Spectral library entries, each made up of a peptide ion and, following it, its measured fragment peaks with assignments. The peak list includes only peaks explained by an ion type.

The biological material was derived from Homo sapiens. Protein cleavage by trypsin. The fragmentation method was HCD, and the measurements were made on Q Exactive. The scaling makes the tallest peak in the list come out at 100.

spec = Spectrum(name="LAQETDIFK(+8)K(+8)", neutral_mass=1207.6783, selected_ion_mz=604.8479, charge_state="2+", ms2=[(1024.560, 21, "y8"), (1007.543, 29, "y8-NH3"), (896.505, 49, "y7"), (767.465, 36, "y6"), (551.386, 26, "y4"), (504.275, 63, "y8-NH3++"), (503.779, 47, "y8-H2O++"), (438.304, 43, "y3"), (291.236, 38, "y2"), (185.129, 56, "b2"), (157.134, 96, "a2"), (155.127, 50, "y1"), (137.117, 100, "y1-H2O"), (120.081, 31, "immonium F"), (101.072, 78, "immonium Q")])
How sure: 99%

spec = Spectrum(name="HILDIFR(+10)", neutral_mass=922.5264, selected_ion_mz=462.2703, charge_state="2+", ms2=[(786.471, 22, "y6"), (673.389, 36, "y5"), (560.305, 6, "y4"), (445.279, 27, "y3"), (346.223, 5, "b3-H2O"), (342.202, 7, "int. ILD"), (251.150, 20, "b2"), (229.117, 5, "int. LD"), (227.175, 7, "int. IL"), (223.155, 59, "a2"), (201.123, 7, "int. LD-CO"), (199.180, 14, "int. IL-CO"), (185.127, 20, "y1"), (120.081, 32, "immonium F"), (110.072, 100, "immonium H")])
How sure: 99%

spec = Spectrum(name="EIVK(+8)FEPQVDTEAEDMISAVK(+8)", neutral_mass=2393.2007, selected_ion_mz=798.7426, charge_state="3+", ms2=[(1316.611, 24, "y12"), (1100.534, 25, "y10"), (979.530, 37, "b8"), (971.493, 73, "y9"), (961.519, 24, "b8-H2O"), (900.457, 46, "y8"), (771.414, 36, "y7"), (754.423, 51, "b6"), (736.410, 67, "b6-H2O"), (656.390, 23, "y6"), (525.349, 25, "y5"), (490.266, 26, "b8++"), (440.214, 34, "int. PQVD"), (412.264, 69, "y4"), (325.232, 23, "y3"), (325.187, 24, "int. PQV"), (254.195, 23, "y2"), (243.133, 55, "b2"), (236.185, 26, "y2-H2O"), (228.134, 62, "int. QV"), (226.118, 75, "int. PQ"), (215.139, 92, "a2"), (200.139, 92, "int. QV-CO"), (155.127, 56, "y1"), (137.116, 100, "y1-H2O"), (120.081, 44, "immonium F"), (102.055, 34, "a1"), (101.071, 28, "immonium Q")])
How sure: 99%

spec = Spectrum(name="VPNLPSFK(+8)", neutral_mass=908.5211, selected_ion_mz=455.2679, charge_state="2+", ms2=[(810.457, 17, "y7"), (713.405, 35, "y6"), (696.379, 10, "y6-NH3"), (599.363, 25, "y5"), (486.278, 100, "y4"), (468.267, 9, "y4-H2O"), (405.733, 46, "y7++"), (397.219, 11, "y7-NH3++"), (389.226, 11, "y3"), (332.160, 4, "int. PSF"), (325.185, 27, "int. PNL"), (314.149, 13, "int. PSF-H2O"), (302.195, 19, "y2"), (228.133, 3, "int. NL"), (212.102, 76, "int. PN"), (200.138, 8, "int. NL-CO"), (197.128, 8, "b2"), (185.092, 4, "int. PS"), (184.108, 7, "int. PN-CO"), (169.133, 17, "a2"), (167.081, 10, "int. PS-H2O"), (155.127, 25, "y1"), (137.116, 23, "y1-H2O"), (120.081, 25, "immonium F")])
How sure: 99%